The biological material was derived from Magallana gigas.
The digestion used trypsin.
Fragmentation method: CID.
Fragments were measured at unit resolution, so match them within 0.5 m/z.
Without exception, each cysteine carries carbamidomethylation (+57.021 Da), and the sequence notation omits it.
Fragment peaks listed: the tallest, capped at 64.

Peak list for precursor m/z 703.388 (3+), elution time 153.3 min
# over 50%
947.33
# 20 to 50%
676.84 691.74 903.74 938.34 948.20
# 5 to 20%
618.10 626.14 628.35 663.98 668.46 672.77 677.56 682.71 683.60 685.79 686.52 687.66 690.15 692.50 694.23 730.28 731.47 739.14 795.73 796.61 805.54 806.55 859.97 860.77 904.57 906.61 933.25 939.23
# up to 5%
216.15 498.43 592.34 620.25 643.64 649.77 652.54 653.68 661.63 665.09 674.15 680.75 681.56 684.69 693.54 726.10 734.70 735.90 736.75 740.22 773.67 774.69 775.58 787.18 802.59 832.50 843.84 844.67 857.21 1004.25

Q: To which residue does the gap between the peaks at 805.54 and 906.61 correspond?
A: The two peaks differ by 101.07; this matches threonine (T), residue mass 101.05.

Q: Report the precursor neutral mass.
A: The expression (m/z − 1.00728) × 3 evaluates to 2107.142 Da.

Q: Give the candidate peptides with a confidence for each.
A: TNSSELLESLKTPTSLLFK - 0.99

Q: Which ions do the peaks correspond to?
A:
  805.54 y7
  906.61 y8
  618.10 y11++
  682.71 y12++
  739.14 y13++
  795.73 y14++
  859.97 y15++
  903.74 y16++
  947.33 y17++
  1004.25 y18++
  216.15 b2
  652.54 b12++
  691.74 b13-H2O++
  806.55 y7 isotope

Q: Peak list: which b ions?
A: b2 and b12.